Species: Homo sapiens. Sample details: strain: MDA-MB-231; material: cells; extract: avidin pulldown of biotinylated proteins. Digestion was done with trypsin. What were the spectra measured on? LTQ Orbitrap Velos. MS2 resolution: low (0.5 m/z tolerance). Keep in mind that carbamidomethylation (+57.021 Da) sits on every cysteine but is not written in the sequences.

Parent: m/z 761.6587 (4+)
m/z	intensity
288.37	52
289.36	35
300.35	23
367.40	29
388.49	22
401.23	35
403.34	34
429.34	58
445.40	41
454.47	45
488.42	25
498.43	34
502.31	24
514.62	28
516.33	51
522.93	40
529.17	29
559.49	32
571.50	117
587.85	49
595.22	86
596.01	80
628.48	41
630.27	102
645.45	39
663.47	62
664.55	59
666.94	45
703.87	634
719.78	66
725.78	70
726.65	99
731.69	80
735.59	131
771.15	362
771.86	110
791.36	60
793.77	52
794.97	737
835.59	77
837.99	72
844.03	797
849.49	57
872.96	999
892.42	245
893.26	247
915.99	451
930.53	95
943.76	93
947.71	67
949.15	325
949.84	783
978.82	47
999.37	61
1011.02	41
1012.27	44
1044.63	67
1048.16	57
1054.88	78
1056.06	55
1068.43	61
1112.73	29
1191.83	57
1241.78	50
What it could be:
1. [+26.0157]-TATESFASDPILYRPVAVALDTKGPEIR - favoured
Fragment ions:
288.37	52	y2
289.36	35	unassigned
300.35	23	b3
367.40	29	unassigned
388.49	22	unassigned
401.23	35	unassigned
403.34	34	unassigned
429.34	58	b4
445.40	41	unassigned
454.47	45	unassigned
488.42	25	unassigned
498.43	34	unassigned
502.31	24	unassigned
514.62	28	unassigned
516.33	51	b5
522.93	40	unassigned
529.17	29	unassigned
559.49	32	unassigned
571.50	117	y5
587.85	49	unassigned
595.22	86	unassigned
596.01	80	unassigned
628.48	41	unassigned
630.27	102	b12++
645.45	39	unassigned
663.47	62	b6
664.55	59	unassigned
666.94	45	unassigned
703.87	634	y19+++
719.78	66	unassigned
725.78	70	unassigned
726.65	99	unassigned
731.69	80	unassigned
735.59	131	unassigned
771.15	362	y21+++
771.86	110	unassigned
791.36	60	unassigned
793.77	52	unassigned
794.97	737	unassigned
835.59	77	unassigned
837.99	72	unassigned
844.03	797	unassigned
849.49	57	unassigned
872.96	999	y24+++
892.42	245	unassigned
893.26	247	y16++
915.99	451	unassigned
930.53	95	unassigned
943.76	93	unassigned
947.71	67	unassigned
949.15	325	unassigned
949.84	783	y17++
978.82	47	unassigned
999.37	61	unassigned
1011.02	41	unassigned
1012.27	44	unassigned
1044.63	67	unassigned
1048.16	57	unassigned
1054.88	78	y19++
1056.06	55	unassigned
1068.43	61	unassigned
1112.73	29	unassigned
1191.83	57	unassigned
1241.78	50	unassigned